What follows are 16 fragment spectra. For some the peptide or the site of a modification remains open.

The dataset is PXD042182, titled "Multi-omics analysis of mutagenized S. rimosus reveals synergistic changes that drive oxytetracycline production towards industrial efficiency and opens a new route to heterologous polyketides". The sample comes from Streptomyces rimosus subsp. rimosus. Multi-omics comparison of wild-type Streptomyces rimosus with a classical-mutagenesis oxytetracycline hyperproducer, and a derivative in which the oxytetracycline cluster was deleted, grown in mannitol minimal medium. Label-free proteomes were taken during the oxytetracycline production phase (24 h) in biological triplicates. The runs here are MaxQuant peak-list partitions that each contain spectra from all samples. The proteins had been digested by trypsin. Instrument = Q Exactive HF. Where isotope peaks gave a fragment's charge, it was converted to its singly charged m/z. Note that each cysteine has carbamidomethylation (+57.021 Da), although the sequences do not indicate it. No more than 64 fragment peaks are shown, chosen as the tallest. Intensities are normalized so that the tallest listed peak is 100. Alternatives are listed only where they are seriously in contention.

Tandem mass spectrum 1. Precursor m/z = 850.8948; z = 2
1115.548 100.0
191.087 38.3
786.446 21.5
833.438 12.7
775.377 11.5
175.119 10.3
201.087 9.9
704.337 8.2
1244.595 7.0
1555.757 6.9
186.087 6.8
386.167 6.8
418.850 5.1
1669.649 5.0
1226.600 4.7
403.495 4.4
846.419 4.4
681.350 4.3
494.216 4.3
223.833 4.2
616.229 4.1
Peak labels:
  175.119 y1
  186.087 internal AN
  201.087 b2
  386.167 b4
  704.337 y8
  775.377 y9
  846.419 y10
  1115.548 y13
  1226.600 y14-H2O
  1244.595 y14
Peptide matches: {"AEANAEPTAAAGGAGESAR": "probable"}
Chemical formula: C67H109N23O29
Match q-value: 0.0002
Species: Streptomyces rimosus

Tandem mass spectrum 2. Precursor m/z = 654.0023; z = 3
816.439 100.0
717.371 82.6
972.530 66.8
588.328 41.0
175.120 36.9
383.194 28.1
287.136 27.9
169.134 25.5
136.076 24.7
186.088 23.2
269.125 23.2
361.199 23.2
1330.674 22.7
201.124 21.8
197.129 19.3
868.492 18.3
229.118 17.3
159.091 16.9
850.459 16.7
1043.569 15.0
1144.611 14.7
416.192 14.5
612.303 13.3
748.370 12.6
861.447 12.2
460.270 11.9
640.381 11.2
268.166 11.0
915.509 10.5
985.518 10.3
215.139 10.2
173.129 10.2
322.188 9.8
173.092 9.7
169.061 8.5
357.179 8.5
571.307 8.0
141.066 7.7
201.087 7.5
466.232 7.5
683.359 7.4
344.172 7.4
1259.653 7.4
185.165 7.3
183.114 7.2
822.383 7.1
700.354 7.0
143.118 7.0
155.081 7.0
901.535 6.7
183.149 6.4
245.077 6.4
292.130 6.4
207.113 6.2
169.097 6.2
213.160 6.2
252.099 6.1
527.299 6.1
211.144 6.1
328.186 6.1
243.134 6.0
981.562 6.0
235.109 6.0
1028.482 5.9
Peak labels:
  143.118 a2
  175.120 y1
  357.179 b4
Peptide matches: {"GLEGASLRDVAAEAGMSLGR": "possible"}

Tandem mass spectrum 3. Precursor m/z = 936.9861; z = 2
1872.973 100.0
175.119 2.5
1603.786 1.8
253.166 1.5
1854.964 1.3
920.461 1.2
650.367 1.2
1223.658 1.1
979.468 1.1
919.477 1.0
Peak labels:
  979.468 y10
  1872.973 precursor
Peptide matches: {"GTQAAGPLVVGVDSSTQSAK": "possible"}

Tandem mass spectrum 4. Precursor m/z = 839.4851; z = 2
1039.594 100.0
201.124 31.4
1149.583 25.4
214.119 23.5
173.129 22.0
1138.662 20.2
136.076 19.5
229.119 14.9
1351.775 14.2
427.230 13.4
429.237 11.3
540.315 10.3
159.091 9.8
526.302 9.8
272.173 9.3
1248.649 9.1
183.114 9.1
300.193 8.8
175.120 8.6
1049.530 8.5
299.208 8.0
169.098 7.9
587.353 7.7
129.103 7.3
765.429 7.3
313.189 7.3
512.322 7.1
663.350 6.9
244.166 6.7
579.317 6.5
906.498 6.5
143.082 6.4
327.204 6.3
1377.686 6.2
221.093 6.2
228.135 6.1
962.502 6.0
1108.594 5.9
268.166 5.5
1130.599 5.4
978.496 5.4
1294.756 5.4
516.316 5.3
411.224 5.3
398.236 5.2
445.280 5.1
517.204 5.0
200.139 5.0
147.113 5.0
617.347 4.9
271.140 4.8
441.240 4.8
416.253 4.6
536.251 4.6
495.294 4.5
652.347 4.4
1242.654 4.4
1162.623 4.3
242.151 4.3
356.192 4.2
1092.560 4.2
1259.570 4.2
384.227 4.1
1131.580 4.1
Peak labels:
  129.103 y1-H2O
  143.082 b2
  147.113 y1
  200.139 y2-H2O
  201.124 y2-NH3
  214.119 b3
  228.135 internal IGG
  242.151 internal AIG
  299.208 a4
  313.189 internal QIA
  327.204 b4
  356.192 internal GGQI
  384.227 b5
  445.280 y5
  512.322 a7
  516.316 y6
  540.315 b7
  587.353 y7
  1039.594 y12
  1138.662 y13
  1294.756 y15
  1351.775 y16
Peptide matches: {"AAAIGGVVPGGQIAAGIGAK": "confident"}
Chemical formula: C74H128N22O22
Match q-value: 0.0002
Species: Streptomyces rimosus

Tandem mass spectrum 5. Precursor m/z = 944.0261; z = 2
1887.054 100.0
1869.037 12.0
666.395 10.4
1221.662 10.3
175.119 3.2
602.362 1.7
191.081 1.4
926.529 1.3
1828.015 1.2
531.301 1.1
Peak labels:
  175.119 y1
  666.395 b6
  1221.662 y11
  1887.054 precursor
Peptide matches: {"RPVVVDHPELGETIAVR": "possible"}

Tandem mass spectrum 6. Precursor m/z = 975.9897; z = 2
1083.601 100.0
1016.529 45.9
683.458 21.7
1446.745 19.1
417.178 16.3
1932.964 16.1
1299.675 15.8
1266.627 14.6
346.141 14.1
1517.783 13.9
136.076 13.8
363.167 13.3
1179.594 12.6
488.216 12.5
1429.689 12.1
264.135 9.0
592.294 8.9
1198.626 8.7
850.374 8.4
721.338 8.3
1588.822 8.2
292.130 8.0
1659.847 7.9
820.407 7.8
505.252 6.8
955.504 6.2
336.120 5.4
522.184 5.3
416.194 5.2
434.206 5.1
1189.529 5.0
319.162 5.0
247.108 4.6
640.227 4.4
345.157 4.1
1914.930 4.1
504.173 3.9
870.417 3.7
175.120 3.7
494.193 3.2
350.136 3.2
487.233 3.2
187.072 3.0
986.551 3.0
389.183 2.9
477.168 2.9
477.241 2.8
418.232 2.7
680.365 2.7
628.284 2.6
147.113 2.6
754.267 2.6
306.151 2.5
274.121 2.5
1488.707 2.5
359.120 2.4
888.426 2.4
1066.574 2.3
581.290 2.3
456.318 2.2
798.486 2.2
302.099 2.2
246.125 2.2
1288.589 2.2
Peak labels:
  136.076 Y immonium
  147.113 y1
  187.072 internal DA
  264.135 a2
  274.121 b2-H2O
  292.130 b2
  345.157 b3-H2O
  346.141 b3-NH3
  363.167 b3
  416.194 b4-H2O
  417.178 b4-NH3
  434.206 b4
  456.318 y4
  487.233 b5-H2O
  488.216 b5-NH3
  628.284 internal PGMDAR
  683.458 y6
  798.486 y7
  850.374 b8-H2O
  986.551 y9
  1066.574 y10-NH3
  1083.601 y10
  1198.626 y11
  1299.675 y12
  1446.745 y13
  1517.783 y14
  1588.822 y15
  1659.847 y16
Peptide matches: {"QYAAAFTDPGMDARPVLK": "confident"}
Chemical formula: C87H135N23O26S
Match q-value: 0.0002
Species: Streptomyces rimosus

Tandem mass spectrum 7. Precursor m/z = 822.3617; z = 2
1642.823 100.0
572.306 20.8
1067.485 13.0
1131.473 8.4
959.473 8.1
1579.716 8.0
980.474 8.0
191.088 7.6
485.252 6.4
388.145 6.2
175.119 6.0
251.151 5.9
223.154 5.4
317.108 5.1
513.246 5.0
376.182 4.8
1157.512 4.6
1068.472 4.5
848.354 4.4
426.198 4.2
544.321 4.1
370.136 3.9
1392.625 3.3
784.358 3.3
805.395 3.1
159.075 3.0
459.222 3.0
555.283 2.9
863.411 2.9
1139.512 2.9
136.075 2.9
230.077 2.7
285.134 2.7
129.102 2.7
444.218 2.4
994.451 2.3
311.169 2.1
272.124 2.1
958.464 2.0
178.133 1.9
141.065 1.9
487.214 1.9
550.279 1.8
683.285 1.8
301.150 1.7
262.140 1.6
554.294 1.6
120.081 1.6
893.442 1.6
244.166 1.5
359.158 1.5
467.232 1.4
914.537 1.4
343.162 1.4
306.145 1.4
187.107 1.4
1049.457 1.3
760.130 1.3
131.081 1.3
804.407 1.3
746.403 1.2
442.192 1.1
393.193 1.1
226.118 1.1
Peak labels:
  120.081 F immonium
  175.119 y1
  376.182 b3
  393.193 y3
  444.218 y4-CH4SO
  485.252 a4
  513.246 b4
  784.358 y8-CH4SO
  848.354 y8
  1131.473 y11
Peptide matches: {"LDFHPGEPGADDAM[Oxidation]R": "probable"}
Chemical formula: C69H102N20O25S
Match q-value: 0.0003
Species: Streptomyces rimosus

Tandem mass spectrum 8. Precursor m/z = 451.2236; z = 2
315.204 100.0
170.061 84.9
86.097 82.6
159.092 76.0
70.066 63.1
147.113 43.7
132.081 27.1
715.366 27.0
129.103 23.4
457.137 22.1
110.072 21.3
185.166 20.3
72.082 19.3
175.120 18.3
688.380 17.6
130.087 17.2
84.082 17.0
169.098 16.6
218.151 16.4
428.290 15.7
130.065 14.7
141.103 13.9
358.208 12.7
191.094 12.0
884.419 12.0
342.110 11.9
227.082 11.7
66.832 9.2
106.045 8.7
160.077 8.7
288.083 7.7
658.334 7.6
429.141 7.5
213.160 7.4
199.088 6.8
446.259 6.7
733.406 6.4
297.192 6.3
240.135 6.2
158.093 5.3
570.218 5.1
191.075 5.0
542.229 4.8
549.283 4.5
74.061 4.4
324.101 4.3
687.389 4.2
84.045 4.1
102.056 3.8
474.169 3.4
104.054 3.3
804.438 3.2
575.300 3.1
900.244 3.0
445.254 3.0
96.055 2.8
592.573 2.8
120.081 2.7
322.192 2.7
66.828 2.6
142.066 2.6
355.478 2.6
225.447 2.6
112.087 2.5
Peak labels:
  70.066 P immonium
  84.082 K-NH3 immonium
  86.097 L/I immonium
  129.103 y1-H2O
  130.087 y1-NH3
  141.103 internal PA-CO
  147.113 y1
  159.092 W immonium
  169.098 internal PA
  218.151 y2
  288.083 internal GDD
  297.192 y3-H2O
  315.204 y3
  428.290 y4
  474.169 b4
  715.366 y7
Peptide matches: {"WGDDIPAK": "confident"}
Chemical formula: C41H60N10O13
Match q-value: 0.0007
Species: Streptomyces rimosus

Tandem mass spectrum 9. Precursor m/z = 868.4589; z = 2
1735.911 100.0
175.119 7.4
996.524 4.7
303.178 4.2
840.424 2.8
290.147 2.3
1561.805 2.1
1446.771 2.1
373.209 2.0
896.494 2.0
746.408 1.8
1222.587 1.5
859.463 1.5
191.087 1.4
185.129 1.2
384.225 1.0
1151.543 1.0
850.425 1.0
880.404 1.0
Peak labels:
  175.119 y1
  185.129 b2
  290.147 y2
  384.225 b4
  840.424 y8
  896.494 b9
  996.524 y9
  1151.543 y11-NH3
  1222.587 y12-NH3
  1446.771 b15
  1561.805 b16
  1735.911 precursor
Peptide matches: {"ALAQIAGDRPPGVAEDR": "probable"}
Chemical formula: C73H122N24O25
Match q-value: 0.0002
Species: Streptomyces rimosus

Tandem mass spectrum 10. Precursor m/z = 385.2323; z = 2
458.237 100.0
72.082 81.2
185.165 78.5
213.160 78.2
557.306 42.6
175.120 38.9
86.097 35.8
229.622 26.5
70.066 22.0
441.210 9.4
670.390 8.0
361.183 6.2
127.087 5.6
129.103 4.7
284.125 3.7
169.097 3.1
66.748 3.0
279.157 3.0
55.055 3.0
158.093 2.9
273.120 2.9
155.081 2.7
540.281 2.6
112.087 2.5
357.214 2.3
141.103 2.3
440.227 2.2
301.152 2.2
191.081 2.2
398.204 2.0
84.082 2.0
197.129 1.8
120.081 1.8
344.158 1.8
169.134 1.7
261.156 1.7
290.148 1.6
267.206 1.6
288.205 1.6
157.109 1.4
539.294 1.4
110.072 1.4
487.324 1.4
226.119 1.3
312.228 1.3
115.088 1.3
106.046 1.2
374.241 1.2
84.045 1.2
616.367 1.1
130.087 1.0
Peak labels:
  70.066 P immonium
  72.082 V immonium
  86.097 L/I immonium
  112.087 R-NH3 immonium
  141.103 internal PA-CO
  157.109 y1-H2O
  158.093 y1-NH3
  169.097 internal PA
  169.134 internal VP-CO
  175.120 y1
  185.165 a2
  197.129 internal VP
  213.160 b2
  229.622 y4²⁺
  273.120 y2-NH3
  279.157 y5²⁺
  284.125 internal PAD
  290.148 y2
  312.228 b3
  344.158 y3-NH3
  361.183 y3
  440.227 y4-H2O
  441.210 y4-NH3
  458.237 y4
  539.294 y5-H2O
  540.281 y5-NH3
  557.306 y5
  670.390 y6
Peptide matches: {"VLVPADR": "confident"}
Chemical formula: C34H60N10O10
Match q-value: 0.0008

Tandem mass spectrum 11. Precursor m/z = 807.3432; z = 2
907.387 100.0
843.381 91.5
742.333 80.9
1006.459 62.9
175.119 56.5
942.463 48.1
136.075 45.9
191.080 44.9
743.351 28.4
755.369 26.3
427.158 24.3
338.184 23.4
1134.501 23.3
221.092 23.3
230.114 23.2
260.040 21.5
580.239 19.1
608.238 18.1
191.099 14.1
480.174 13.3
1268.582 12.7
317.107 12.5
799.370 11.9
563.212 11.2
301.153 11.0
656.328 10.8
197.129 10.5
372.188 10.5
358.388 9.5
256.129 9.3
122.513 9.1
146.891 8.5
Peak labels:
  136.075 Y immonium
  175.119 y1
  221.092 b2
  480.174 b5
  563.212 y4-NH3
  580.239 y4
  608.238 b7
  742.333 y6-CH4SO
  843.381 y7-CH4SO
  907.387 y7
  1006.459 y8
  1134.501 y10
Peptide matches: {"YGGSDGAVTPEEM[Oxidation]ER": "probable"}
Chemical formula: C65H100N18O28S
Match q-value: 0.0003
Species: Streptomyces rimosus

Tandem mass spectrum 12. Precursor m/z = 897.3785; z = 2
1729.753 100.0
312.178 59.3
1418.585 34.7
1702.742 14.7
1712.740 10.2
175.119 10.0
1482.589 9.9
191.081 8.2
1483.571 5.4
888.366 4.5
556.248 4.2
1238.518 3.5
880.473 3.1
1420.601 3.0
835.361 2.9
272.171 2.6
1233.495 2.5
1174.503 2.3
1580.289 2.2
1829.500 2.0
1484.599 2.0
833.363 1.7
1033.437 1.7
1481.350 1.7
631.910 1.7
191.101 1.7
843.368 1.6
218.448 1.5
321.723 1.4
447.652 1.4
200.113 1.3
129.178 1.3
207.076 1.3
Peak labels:
  175.119 y1
  312.178 y2
  556.248 y4
  888.366 precursor-H2O²⁺
  1033.437 y8
  1238.518 b10
  1418.585 b12-CH4SO
  1482.589 b12
Peptide matches: {"M[Oxidation]RQEAEQYADEDHR": "probable"}
Chemical formula: C71H108N24O29S
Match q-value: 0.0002
Species: Streptomyces rimosus

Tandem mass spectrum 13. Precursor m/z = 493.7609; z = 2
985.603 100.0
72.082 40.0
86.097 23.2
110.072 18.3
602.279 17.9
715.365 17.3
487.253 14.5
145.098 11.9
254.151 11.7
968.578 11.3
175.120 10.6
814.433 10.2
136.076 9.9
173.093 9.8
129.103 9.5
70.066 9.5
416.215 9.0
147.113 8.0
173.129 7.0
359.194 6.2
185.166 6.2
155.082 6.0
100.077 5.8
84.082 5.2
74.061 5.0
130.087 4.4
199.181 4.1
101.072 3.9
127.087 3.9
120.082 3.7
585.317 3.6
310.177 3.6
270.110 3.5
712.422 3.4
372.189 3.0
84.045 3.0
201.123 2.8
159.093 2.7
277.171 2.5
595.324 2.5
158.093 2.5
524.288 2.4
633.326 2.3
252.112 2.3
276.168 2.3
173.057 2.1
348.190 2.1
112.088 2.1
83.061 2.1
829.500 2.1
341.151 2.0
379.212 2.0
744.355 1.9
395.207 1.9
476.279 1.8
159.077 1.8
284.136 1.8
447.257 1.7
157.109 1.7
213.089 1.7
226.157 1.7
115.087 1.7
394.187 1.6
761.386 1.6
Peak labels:
  70.066 P immonium
  72.082 V immonium
  74.061 T immonium
  84.082 K-NH3 immonium
  86.097 L/I immonium
  129.103 y1-H2O
  130.087 y1-NH3
  145.098 a2
  147.113 y1
  155.082 b2-H2O
  173.093 b2
  173.129 internal TV-CO
  201.123 internal TV
  213.089 internal PD
  254.151 b3-H2O
  270.110 internal GPD
  359.194 y3
  416.215 y4
  487.253 y5
  602.279 y6
  715.365 y7
  814.433 y8
Peptide matches: {"ATVIDAGPDK": "confident"}
Chemical formula: C42H71N11O16
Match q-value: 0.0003
Species: Streptomyces rimosus

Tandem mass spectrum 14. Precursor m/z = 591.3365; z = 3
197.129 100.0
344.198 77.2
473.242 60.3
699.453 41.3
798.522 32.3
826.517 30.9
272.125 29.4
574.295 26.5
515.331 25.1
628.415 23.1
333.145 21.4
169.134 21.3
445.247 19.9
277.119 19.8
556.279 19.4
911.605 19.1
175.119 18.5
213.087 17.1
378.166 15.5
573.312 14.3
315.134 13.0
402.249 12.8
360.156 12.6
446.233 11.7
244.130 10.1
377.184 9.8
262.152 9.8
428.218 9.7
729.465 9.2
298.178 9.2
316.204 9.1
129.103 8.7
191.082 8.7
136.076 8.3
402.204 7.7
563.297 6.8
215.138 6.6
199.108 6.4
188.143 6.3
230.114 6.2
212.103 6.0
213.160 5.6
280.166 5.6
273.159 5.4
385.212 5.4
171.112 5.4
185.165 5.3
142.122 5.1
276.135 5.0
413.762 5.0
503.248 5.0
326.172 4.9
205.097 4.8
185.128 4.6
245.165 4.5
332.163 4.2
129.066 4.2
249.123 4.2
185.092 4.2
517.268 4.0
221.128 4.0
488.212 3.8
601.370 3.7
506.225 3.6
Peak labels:
  175.119 y1
  221.128 a2
  249.123 b2
  402.249 y4
  413.762 y8²⁺
  515.331 y5
  628.415 y6
  729.465 y7
  826.517 y8
Peptide matches: {"FTDAELLGVPTILVAGR": "probable"}
Chemical formula: C81H134N20O24
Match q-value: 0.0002
Species: Streptomyces rimosus

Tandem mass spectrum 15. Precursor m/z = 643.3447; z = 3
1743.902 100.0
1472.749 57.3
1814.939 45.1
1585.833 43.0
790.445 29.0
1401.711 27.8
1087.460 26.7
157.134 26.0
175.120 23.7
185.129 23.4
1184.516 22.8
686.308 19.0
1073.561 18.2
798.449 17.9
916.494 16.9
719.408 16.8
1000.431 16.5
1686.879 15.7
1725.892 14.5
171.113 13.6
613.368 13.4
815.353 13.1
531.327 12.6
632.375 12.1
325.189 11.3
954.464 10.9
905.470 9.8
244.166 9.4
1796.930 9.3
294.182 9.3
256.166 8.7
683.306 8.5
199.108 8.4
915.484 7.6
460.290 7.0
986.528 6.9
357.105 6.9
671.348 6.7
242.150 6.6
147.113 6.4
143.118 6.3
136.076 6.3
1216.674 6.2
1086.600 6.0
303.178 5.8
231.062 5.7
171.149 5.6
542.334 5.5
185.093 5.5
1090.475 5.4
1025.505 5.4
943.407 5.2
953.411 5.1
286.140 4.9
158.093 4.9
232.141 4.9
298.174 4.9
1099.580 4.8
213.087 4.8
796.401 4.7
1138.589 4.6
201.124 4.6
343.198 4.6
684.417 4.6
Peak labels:
  157.134 a2
  158.093 y1-NH3
  175.120 y1
  185.093 internal DP-CO
  185.129 b2
  213.087 internal DP
  242.150 b3
  325.189 b4-H2O
  343.198 b4
  460.290 y4
  531.327 y5
  632.375 y6
  719.408 y7
  790.445 y8
  905.470 y9
  1073.561 y11
  1138.589 b12
  1401.711 y14
  1472.749 y15
  1585.833 y16
  1686.879 y17
  1725.892 y18-H2O
  1743.902 y18
  1796.930 y19-H2O
  1814.939 y19
Peptide matches: {"LAGTLAGRDPADASTATALR": "confident"}
Chemical formula: C80H138N26O29
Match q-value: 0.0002
Species: Streptomyces rimosus

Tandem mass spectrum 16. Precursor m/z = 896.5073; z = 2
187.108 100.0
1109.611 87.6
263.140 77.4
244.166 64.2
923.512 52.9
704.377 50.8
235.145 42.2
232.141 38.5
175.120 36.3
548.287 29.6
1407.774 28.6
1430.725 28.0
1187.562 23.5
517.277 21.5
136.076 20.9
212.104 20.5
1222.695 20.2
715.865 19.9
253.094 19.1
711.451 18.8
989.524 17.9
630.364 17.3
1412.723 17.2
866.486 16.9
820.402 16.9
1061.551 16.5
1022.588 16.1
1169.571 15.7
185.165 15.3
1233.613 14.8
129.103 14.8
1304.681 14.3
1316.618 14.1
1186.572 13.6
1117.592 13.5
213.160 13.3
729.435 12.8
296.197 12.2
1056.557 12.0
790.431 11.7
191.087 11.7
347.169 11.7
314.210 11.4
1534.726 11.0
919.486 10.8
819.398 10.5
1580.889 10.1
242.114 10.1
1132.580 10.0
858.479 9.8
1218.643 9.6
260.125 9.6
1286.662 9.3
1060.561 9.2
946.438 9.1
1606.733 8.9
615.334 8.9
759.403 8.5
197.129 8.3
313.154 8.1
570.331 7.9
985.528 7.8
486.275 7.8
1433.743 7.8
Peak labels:
  175.120 y1
  185.165 a2
  213.160 b2
  232.141 y2
  296.197 b3-H2O
  314.210 b3
  347.169 y3
  517.277 y5
  570.331 b6
  630.364 y6
  729.435 y7
  790.431 y16²⁺
  866.486 y8
  923.512 y9
  1022.588 y10
  1109.611 y11
  1222.695 y12
  1407.774 y14
Peptide matches: {"VLTAGQISVGHVIAVDGR": "confident"}
Chemical formula: C78H134N24O24
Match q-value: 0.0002
Species: Streptomyces rimosus